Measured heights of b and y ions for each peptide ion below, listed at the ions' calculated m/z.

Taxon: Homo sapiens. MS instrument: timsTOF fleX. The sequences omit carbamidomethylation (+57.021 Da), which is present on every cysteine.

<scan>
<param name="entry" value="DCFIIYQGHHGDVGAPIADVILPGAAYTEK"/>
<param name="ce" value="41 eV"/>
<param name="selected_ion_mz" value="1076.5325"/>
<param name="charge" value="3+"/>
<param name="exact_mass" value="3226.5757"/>
<masses>976.460 1062.583 949.499 1083.507 950.507 836.415</masses>
<heights>1000 961 923 904 769 192</heights>
<assignment>"b18^2+" "y10" "y9" "b20^2+" "y19^2+" "y8"</assignment>
</scan>

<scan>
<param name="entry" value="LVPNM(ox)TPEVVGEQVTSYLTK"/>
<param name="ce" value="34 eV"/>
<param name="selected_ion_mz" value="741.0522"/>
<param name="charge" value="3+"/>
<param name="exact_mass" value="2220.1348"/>
<masses>997.502 1004.998 1125.579 1054.533 939.515</masses>
<heights>1000 633 376 312 275</heights>
<assignment>"b9" "y18^2+" "y10" "y19^2+" "y8"</assignment>
</scan>

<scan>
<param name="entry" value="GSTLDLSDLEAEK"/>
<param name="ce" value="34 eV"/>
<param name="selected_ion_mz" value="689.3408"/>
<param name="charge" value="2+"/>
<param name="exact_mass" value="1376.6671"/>
<masses>1019.489 1102.526 904.462 902.447 1132.573 1233.621 1031.489 791.378 1231.569</masses>
<heights>1000 30 17 17 15 15 13 8 5</heights>
<assignment>"y9" "b11" "y8" "b9" "y10" "y11" "b10" "y7" "b12"</assignment>
</scan>

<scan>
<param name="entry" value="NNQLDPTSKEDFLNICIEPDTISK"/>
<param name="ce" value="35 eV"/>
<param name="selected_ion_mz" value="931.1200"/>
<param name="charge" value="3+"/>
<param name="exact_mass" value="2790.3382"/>
<masses>1066.502 1104.049 870.395 1004.998 783.363 945.439 1001.981 789.399 1175.598 902.483 865.423 1062.514</masses>
<heights>1000 679 423 387 372 372 365 350 350 321 255 153</heights>
<assignment>"b18^2+" "y19^2+" "b8" "y17^2+" "b7" "b16^2+" "b17^2+" "y7" "y10" "y8" "b15^2+" "y9"</assignment>
</scan>

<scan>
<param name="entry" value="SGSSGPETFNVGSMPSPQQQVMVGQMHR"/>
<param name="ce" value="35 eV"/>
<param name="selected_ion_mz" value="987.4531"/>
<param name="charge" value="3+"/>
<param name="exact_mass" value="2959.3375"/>
<masses>949.445 1085.534 998.979 1063.469 1056.001 1120.491 957.476</masses>
<heights>1000 762 746 651 429 381 191</heights>
<assignment>"y17^2+" "y9" "y18^2+" "b11" "y19^2+" "b12" "y8"</assignment>
</scan>

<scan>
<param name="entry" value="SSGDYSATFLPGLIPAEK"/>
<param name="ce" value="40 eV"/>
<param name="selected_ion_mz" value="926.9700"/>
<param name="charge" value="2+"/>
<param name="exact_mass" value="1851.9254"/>
<masses>1029.452 937.572 916.368 1084.640 824.488</masses>
<heights>1000 742 677 468 177</heights>
<assignment>"b10" "y9" "b9" "y10" "y8"</assignment>
</scan>